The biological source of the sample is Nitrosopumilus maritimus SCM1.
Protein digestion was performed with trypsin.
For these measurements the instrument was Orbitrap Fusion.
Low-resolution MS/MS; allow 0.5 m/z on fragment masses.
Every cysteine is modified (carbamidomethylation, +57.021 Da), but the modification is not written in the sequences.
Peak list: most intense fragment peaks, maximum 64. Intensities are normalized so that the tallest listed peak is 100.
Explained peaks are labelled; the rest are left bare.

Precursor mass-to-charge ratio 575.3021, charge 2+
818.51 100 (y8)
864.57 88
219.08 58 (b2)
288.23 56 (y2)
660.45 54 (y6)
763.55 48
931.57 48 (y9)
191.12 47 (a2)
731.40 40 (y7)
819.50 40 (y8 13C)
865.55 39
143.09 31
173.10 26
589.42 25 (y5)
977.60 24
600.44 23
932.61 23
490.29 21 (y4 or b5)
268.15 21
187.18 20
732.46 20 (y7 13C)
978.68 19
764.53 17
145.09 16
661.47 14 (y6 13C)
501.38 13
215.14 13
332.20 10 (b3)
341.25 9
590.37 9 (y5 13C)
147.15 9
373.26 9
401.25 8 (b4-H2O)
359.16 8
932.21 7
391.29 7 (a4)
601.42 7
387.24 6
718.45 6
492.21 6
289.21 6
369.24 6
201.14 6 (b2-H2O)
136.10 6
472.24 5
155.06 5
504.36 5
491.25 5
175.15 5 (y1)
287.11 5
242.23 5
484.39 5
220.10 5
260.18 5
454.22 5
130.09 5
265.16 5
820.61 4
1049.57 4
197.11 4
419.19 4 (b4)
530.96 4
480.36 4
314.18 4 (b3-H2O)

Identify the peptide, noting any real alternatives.
SMLSAAVSDIR 99%

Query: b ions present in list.
b2, b3 and b4.